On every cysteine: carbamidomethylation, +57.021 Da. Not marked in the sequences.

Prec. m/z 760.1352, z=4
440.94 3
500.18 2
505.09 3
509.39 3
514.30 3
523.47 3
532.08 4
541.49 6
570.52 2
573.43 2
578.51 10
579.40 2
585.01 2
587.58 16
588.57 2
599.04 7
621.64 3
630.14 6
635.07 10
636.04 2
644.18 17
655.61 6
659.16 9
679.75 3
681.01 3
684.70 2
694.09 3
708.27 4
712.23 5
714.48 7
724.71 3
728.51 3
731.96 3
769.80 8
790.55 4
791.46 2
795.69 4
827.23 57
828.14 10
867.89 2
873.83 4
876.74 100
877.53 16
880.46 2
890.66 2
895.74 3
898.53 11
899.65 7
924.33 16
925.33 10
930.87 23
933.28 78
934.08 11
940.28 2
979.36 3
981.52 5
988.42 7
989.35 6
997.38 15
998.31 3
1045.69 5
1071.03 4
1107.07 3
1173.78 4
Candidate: TFGDHLGVAFQLVDDLLDYKGDAETLGK
Estimated probability: 99%
Modified residues: none; Elemental formula: C137H209N33O45; Calculated monoisotopic mass: 3036.5080 Da; Error: +1.2 ppm; Intensity explained: 59%; Bond coverage: 5 of 27; Order not shown by the fragments: T1-F2, G3-A9, V13-K28
Peaks accounted for: 876.74 (y16^2+), 933.28 (y17^2+ +L), 997.38 (y18^2+ +Q), 930.87 (y26^3+), 898.53 (b9), 587.58 (b11^2+ +FQ), 644.18 (b12^2+ +L), 659.16 (y18-H2O^3+), 880.46 (b9-H2O), 635.07 (b12-H2O^2+), 827.23 (y15^2+ or b8), 899.65 (b9 isotope)

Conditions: The peptides result from digestion with trypsin. Fragment m/z values are accurate only to about 0.5.